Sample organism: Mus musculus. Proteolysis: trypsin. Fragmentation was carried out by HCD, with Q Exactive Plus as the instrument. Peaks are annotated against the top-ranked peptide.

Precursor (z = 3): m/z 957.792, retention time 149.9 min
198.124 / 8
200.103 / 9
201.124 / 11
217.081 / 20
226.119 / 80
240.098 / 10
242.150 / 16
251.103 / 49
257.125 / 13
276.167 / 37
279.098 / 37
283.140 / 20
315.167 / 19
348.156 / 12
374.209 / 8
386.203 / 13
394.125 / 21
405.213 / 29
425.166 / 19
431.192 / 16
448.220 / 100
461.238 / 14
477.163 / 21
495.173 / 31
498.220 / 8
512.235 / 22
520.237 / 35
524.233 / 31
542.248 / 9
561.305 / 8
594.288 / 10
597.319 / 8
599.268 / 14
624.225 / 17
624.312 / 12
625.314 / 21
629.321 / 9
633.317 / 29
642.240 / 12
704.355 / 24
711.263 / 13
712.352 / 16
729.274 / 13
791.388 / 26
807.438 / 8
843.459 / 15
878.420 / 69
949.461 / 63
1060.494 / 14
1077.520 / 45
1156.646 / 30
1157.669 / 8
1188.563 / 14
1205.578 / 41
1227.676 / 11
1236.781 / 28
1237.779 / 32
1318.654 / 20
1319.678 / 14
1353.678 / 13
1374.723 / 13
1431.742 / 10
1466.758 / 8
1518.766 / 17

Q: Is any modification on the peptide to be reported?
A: Negative.

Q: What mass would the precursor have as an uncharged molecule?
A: 2870.354 Da [(m/z − 1.00728) × 3].

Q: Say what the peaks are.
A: 276.167 -> y2+ | 405.213 -> y3+ | 520.237 -> y4+ | 633.317 -> y5+ | 704.355 -> y6+ | 791.388 -> y7+ | 878.420 -> y8+ | 949.461 -> y9+ | 1077.520 -> y10+ | 1205.578 -> y11+ | 1318.654 -> y12+ | 1431.742 -> y13+ | 1518.766 -> y14+ | 279.098 -> b2+ | 394.125 -> b3+ | 495.173 -> b4+ | 642.240 -> b5+ | 729.274 -> b6+ | 1060.494 -> y10-NH3+ | 1188.563 -> y11-NH3+ | 594.288 -> y11-H2O++ | 807.438 -> y15-H2O++ | 477.163 -> b4-H2O+ | 624.225 -> b5-H2O+ | 711.263 -> b6-H2O+ | 251.103 -> a2+ | 200.103 -> internal QA | 201.124 -> internal IS | 217.081 -> internal DT | 242.150 -> internal LQ | 257.125 -> internal QQ | 512.235 -> internal PVAED

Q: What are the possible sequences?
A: DYDTFSPVAEDISLLQQASSALDETR
Confidence: 0.99

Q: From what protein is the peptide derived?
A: Activating signal cointegrator 1 complex subunit 2 (Ascc2, Q91WR3), residues 366 to 391.

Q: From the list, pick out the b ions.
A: b2, b3, b4, b5 and b6.

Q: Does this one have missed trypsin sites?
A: No.

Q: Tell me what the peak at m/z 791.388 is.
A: The ion y7+ gives the peak at m/z 791.388; it corresponds to the last 7 residues (SALDETR), charge 1+.